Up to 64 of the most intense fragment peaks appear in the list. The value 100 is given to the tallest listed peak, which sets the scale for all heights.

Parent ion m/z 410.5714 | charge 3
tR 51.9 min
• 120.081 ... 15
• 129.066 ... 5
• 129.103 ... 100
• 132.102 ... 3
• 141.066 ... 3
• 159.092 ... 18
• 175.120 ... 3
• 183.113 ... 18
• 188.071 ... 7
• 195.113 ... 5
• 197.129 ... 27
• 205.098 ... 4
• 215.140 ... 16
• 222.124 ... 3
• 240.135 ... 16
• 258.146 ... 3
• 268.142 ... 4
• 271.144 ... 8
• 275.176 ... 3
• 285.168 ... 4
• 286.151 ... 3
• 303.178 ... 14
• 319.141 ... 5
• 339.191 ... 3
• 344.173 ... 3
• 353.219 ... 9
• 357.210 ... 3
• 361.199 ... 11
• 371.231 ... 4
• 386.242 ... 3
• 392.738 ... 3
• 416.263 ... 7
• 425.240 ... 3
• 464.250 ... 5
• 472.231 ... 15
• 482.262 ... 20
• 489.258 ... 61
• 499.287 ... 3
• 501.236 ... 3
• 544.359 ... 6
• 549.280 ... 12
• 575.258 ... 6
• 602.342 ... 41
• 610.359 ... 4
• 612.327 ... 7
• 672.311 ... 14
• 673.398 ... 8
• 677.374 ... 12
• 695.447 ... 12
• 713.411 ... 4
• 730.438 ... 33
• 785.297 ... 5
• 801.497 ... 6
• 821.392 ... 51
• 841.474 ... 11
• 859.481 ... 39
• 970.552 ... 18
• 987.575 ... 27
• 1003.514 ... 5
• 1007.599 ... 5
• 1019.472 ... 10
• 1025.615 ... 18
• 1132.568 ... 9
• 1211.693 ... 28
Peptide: ELKEKIQRW [0.99]
Modifications: none
Calculated monoisotopic mass: 1228.6928 Da
Error: -0.4 ppm
Bond coverage: 7 of 8
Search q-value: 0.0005
Species: Homo sapiens
Measured neutral mass: 1228.692 Da
Order not fixed by the main ion series: E1-L2
Assignments:
- imm. W, 159.092
- y1, 205.098
- a2, 215.140
- internal-KE-H2O, 240.135
- internal-KE, 258.146
- internal-QR, 285.168
- y2-NH3, 344.173
- b3-H2O, 353.219
- y5-NH3²⁺, 357.210
- y2, 361.199
- b3, 371.231
- internal-KEK, 386.242
- y3-NH3, 472.231
- b4-H2O, 482.262
- y3, 489.258
- internal-EKIQ, 499.287
- y4, 602.342
- b5-H2O, 610.359
- y5-NH3, 713.411
- y5, 730.438
- y6-H2O, 841.474
- y6, 859.481
- y7-NH3, 970.552
- y7, 987.575
- b8-H2O, 1007.599
- b8, 1025.615

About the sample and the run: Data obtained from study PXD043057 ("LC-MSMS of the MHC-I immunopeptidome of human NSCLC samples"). The sample material stems from Homo sapiens. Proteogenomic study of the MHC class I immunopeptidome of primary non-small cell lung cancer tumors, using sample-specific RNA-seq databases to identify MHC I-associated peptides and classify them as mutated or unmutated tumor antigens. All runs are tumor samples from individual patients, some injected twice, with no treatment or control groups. Sample details: material: lung tumor tissue; clinical group: non-small cell lung carcinoma; extract: MHC class I immunoprecipitation (W6/32), eluted peptides. The peptides were analyzed without enzymatic digestion. Which instrument? orbitrap.